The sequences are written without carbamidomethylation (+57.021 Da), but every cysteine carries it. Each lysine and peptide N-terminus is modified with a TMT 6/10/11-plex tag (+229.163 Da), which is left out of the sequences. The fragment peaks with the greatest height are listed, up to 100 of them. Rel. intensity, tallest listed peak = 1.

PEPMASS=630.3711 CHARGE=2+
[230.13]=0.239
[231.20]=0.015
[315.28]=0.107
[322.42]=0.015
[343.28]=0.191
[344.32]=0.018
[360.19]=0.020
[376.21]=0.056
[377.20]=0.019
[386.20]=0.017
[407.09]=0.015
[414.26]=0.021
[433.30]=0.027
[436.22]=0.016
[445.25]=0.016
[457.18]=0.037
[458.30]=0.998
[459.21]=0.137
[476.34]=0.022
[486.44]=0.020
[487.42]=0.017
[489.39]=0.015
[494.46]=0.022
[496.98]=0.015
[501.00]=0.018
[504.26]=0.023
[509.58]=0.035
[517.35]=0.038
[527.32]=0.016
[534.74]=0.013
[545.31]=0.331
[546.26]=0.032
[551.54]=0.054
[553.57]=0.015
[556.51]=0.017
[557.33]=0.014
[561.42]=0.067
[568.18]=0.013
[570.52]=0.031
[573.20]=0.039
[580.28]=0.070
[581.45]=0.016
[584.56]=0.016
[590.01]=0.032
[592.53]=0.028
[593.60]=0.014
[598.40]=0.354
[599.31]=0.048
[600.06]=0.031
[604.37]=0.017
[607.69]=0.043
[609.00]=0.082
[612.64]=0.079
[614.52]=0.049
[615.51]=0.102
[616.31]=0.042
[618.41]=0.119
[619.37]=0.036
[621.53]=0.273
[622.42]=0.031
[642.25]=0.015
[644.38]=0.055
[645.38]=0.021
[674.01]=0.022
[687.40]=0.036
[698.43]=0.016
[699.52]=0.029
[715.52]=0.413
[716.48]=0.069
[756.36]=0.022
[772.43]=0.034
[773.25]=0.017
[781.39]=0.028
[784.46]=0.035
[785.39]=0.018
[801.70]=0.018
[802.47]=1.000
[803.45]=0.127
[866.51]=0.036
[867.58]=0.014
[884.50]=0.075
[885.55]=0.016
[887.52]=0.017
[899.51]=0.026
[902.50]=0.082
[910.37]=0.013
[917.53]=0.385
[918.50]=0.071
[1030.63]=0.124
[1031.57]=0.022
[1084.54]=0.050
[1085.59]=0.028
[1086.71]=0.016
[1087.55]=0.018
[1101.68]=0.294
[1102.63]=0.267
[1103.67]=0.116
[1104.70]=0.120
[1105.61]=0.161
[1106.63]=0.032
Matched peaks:
376.21: y1+
504.26: y2+
561.42: y3+
618.41: y4+
715.52: y5+
802.47: y6+
917.53: y7+
343.28: b1+
458.30: b2+
545.31: b3+
699.52: b5+
756.36: b6+
884.50: b7+
784.46: y6-H2O+
899.51: y7-H2O+
866.51: b7-H2O+
315.28: a1+
517.35: a3+
621.53: prec-H2O++
377.20: y1+ M+1
459.21: b2+ M+1
546.26: b3+ M+1
619.37: y4+ M+1
716.48: y5+ M+1
785.39: y6-H2O+ M+1
803.45: y6+ M+1
867.58: b7-H2O+ M+1
885.55: b7+ M+1
918.50: y7+ M+1
Assignment: IDSPGGQK (confidence 99%)
PTMs: only the fixed ones | Precursor error: -0.8 ppm | Cleavages seen: 7 of 7 | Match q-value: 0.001 | Protein's organism: Mus musculus | Observed mass: 1258.728 Da | Residues whose order the peaks leave open: none

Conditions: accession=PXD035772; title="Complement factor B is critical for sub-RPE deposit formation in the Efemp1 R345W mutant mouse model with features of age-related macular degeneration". Biological source: Mus musculus. Whole eyes minus lens; reduction, alkylation, ethanol-chloroform precipitation, trypsin digestion, TMT11 labelling, pooled, high-pH reversed-phase fractionation into 12 fractions, SPS-MS3 on Orbitrap Fusion Lumos. The digesting enzyme was trypsin. Tandem mass spectra were obtained on Orbitrap Fusion Lumos by means of CID fragmentation. Fragment masses are of low resolution, good to about 0.5 m/z.